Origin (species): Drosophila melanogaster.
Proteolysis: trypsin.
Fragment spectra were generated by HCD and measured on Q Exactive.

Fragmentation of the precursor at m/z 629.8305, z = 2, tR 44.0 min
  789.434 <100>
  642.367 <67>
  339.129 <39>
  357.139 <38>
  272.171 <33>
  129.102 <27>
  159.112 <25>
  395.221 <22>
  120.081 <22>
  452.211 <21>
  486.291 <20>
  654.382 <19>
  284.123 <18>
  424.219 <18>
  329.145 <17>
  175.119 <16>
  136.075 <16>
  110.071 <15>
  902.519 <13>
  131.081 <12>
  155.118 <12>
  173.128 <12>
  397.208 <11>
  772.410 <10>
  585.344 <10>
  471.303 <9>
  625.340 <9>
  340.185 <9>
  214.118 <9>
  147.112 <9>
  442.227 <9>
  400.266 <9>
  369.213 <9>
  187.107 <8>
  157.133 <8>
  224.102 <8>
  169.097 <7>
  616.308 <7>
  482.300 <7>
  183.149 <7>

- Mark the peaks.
  120.08 imm F
175.12 y1
272.17 y2
329.15 a4
339.13 b4-18
357.14 b4
395.22 y7^2
400.27 y3
452.21 b5-18
471.30 y4
585.34 y5
625.34 y6-17
642.37 y6
772.41 y7-17
789.43 y7
902.52 y8

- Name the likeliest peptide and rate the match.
  * [-17.0265]-QSASIFGNAKPR - 0.99

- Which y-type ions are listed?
  y1, y2, y3, y4, y5, y6, y7 and y8.

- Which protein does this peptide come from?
  Eukaryotic translation initiation factor 4H (eIF4H1, X2JC79), residues 360 to 371 (not unique: other genes encoding it, 2).